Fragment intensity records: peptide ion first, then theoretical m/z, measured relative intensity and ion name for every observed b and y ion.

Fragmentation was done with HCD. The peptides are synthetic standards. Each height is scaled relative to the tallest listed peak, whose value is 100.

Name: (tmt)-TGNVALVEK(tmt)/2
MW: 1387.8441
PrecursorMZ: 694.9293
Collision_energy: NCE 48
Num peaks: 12
331.218 35 b(1)
376.276 43 y(1)
388.239 32 b(2)
502.282 100 b(3)
505.318 20 y(2)
601.351 48 b(4)
604.387 9 y(3)
672.388 44 b(5)
717.471 5 y(4)
785.472 10 b(6)
788.508 4 y(5)
884.540 2 b(7)

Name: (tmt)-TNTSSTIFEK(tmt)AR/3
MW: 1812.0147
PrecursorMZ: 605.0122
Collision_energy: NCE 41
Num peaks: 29
175.119 100 y(1)
246.156 8 y(2)
302.211 26 y(3)++
331.218 26 b(1)
440.266 9 y(5)++
445.261 27 b(2)
496.808 8 y(6)++
546.308 34 b(3)
547.332 12 y(7)++
590.848 4 y(8)++
603.414 13 y(3)
633.341 24 b(4)
634.364 27 y(9)++
684.888 10 y(10)++
720.373 35 b(5)
732.457 10 y(4)
741.909 22 y(11)++
784.440 18 b(10)++
819.959 30 b(11)++
821.420 65 b(6)
879.525 42 y(5)
934.504 22 b(7)
992.609 13 y(6)
1081.573 6 b(8)
1093.657 18 y(7)
1180.689 21 y(8)
1210.615 14 b(9)
1267.721 22 y(9)
1368.768 11 y(10)

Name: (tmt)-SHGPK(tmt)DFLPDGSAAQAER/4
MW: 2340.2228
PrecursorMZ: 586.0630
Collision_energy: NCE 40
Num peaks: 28
175.119 15 y(1)
227.634 16 b(2)++
256.145 8 b(3)++
304.162 3 y(2)
304.671 1 b(4)++
317.202 9 b(1)
322.536 10 b(5)+++
360.878 100 b(6)+++
375.199 10 y(3)
409.901 13 b(7)+++
447.596 3 b(8)+++
454.261 14 b(2)
483.300 4 b(5)++
501.236 2 y(10)++
503.257 11 y(4)
511.283 12 b(3)
518.289 1 b(10)+++
540.814 63 b(6)++
574.294 19 y(5)
614.348 28 b(7)++
645.331 12 y(6)
670.890 16 b(8)++
732.363 5 y(7)
776.930 3 b(10)++
789.385 31 y(8)
805.441 2 b(11)++
904.412 20 y(9)
1001.465 27 y(10)

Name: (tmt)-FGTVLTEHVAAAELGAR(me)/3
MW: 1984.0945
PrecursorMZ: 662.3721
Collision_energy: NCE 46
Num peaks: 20
189.135 47 y(1)
260.172 3 y(2)
317.193 6 y(3)
377.239 33 b(1)
430.277 23 y(4)
434.260 20 b(2)
535.308 89 b(3)
557.808 7 b(8)++
559.320 5 y(5)
630.357 11 y(6)
634.376 100 b(4)
642.861 2 b(10)++
701.394 17 y(7)
747.460 48 b(5)
772.431 44 y(8)
848.508 28 b(6)
871.500 16 y(9)
977.551 27 b(7)
1008.559 3 y(10)
1238.649 1 y(12)

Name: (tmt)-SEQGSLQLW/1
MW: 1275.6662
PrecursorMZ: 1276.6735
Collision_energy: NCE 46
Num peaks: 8
205.097 6 y(1)
317.202 82 b(1)
318.181 2 y(2)
446.240 100 y(3)
574.303 70 b(3)
631.325 75 b(4)
718.357 48 b(5)
831.436 4 y(7)

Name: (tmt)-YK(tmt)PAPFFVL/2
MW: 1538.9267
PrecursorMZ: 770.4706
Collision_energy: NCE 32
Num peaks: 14
231.170 5 y(2)
393.234 3 b(1)
459.794 23 b(4)++
508.321 4 b(5)++
581.855 54 b(6)++
622.360 4 y(5)
655.389 100 b(7)++
704.923 49 b(8)++
750.491 10 b(2)
790.450 2 y(7)
918.581 9 b(4)
1147.708 1 y(8)
1162.703 3 b(6)
1309.771 2 b(7)

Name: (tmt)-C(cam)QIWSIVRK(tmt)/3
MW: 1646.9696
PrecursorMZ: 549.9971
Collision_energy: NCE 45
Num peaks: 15
266.692 3 y(2)++
376.276 100 y(1)
390.201 35 b(1)
509.324 5 y(6)++
518.259 80 b(2)
532.377 4 y(2)
629.895 6 y(8)++
631.344 49 b(3)
631.445 4 y(3)
817.423 14 b(4)
831.561 8 y(5)
904.455 18 b(5)
1017.641 12 y(6)
1130.725 4 y(7)
1258.783 4 y(8)

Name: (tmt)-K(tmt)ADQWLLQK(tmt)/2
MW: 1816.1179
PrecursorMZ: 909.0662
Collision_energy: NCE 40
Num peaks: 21
376.276 52 y(1)
451.279 14 b(4)++
504.334 41 y(2)
544.319 20 b(5)++
587.428 44 b(1)
600.861 14 b(6)++
617.418 34 y(3)
657.403 4 b(7)++
658.465 13 b(2)
721.432 1 b(8)++
730.502 19 y(4)
773.492 100 b(3)
901.551 44 b(4)
916.582 11 y(5)
1044.640 23 y(6)
1087.630 41 b(5)
1159.667 10 y(7)
1200.714 38 b(6)
1230.704 11 y(8)
1313.798 17 b(7)
1441.857 9 b(8)

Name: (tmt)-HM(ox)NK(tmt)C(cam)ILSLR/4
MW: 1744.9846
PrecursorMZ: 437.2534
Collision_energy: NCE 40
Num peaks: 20
175.119 70 y(1)
184.118 32 b(1)++
257.636 19 b(2)++
288.203 10 y(2)
301.205 1 y(5)++
314.657 13 b(3)++
329.193 15 b(4)+++
367.229 100 b(1)
375.235 51 y(3)
381.221 1 y(6)++
382.537 1 b(5)+++
488.319 78 y(4)
493.286 11 b(4)++
514.265 5 b(2)
559.849 7 y(7)++
573.302 3 b(5)++
601.403 24 y(5)
616.871 6 y(8)++
628.307 1 b(3)
761.434 23 y(6)

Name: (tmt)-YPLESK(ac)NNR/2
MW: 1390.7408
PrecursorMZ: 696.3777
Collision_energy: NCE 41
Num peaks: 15
175.119 63 y(1)
289.162 16 y(2)
393.234 100 b(1)
403.205 9 y(3)
490.286 10 b(2)
500.265 1 y(8)++
573.310 6 y(4)
603.370 12 b(3)
660.342 30 y(5)
732.413 15 b(4)
789.385 10 y(6)
819.445 7 b(5)
902.469 8 y(7)
989.551 1 b(6)
999.522 44 y(8)

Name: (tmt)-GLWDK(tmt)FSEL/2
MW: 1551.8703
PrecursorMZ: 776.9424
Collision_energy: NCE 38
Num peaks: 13
132.102 1 y(1)
287.192 44 b(1)
400.276 51 b(2)
529.824 27 b(5)++
586.355 19 b(3)
603.358 24 b(6)++
646.874 22 b(7)++
701.382 100 b(4)
711.395 35 b(8)++
852.503 50 y(5)
967.530 13 y(6)
1153.609 14 y(7)
1266.693 9 y(8)

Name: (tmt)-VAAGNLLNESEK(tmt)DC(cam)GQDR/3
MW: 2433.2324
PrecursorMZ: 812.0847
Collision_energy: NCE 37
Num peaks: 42
175.119 74 y(1)
290.146 5 y(2)
329.239 54 b(1)
400.276 37 b(2)
418.204 3 y(3)
471.313 26 b(3)
475.226 12 y(4)
528.334 19 b(4)
554.274 19 y(7)++
618.796 4 y(8)++
635.257 100 y(5)
642.377 82 b(5)
662.312 25 y(9)++
726.833 5 y(10)++
750.284 14 y(6)
755.461 52 b(6)
783.854 8 y(11)++
840.396 8 y(12)++
842.985 7 b(12)++
868.545 19 b(7)
896.938 6 y(13)++
900.499 38 b(13)++
953.960 4 y(14)++
980.514 3 b(14)++
982.471 8 y(15)++
982.588 5 b(8)
1009.025 3 b(15)++
1017.989 16 y(16)++
1053.508 41 y(17)++
1073.054 3 b(16)++
1107.541 8 y(7)
1111.631 10 b(9)
1130.568 37 b(17)++
1198.663 3 b(10)
1236.584 5 y(8)
1323.616 13 y(9)
1327.706 5 b(11)
1452.659 6 y(10)
1566.702 15 y(11)
1679.786 7 y(12)
1792.870 2 y(13)
1963.934 1 y(15)

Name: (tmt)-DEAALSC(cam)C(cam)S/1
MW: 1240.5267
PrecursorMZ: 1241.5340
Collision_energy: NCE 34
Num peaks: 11
266.081 5 y(2)
345.197 25 b(1)
426.111 4 y(3)
474.240 41 b(2)
513.143 1 y(4)
545.277 59 b(3)
616.314 100 b(4)
729.398 45 b(5)
816.430 20 b(6)
976.461 5 b(7)
1136.491 3 b(8)

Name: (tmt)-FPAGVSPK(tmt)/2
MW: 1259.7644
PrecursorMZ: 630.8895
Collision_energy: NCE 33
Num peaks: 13
376.276 7 y(1)
377.239 100 b(1)
442.774 10 y(7)++
473.328 46 y(2)
545.328 6 b(3)
560.361 26 y(3)
602.350 6 b(4)
659.429 4 y(4)
701.418 9 b(5)
716.450 10 y(5)
787.488 4 y(6)
788.450 9 b(6)
884.540 53 y(7)